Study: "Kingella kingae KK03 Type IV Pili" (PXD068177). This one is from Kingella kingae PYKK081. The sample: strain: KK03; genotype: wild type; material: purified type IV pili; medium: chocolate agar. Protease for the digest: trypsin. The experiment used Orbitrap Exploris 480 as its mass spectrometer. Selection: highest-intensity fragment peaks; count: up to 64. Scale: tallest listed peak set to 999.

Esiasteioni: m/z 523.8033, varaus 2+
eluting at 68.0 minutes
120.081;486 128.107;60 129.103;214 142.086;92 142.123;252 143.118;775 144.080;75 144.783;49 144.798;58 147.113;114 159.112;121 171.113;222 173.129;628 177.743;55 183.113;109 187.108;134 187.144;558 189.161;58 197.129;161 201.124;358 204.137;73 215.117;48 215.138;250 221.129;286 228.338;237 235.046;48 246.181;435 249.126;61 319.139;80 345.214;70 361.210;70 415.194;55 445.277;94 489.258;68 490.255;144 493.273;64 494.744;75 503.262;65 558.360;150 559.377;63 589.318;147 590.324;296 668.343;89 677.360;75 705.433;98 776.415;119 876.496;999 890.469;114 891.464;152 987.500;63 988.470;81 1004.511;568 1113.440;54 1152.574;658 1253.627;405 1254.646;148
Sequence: AVGNFIQGLK
Posterior probability: 0.98
Formula: C48H79N13O13 | Calculated monoisotopic mass: 1045.5920 Da | Bond coverage: 5 of 9 | Neutral mass: 1045.592 Da
Ions assigned: {"immonium F": 120.081, "y1-H2O": 129.103, "a2": 143.118, "y1": 147.113, "b2": 171.113, "GNF internal": 319.139, "y4": 445.277, "NFIQ internal": 503.262, "y5": 558.360, "y6": 705.433, "y8": 876.496}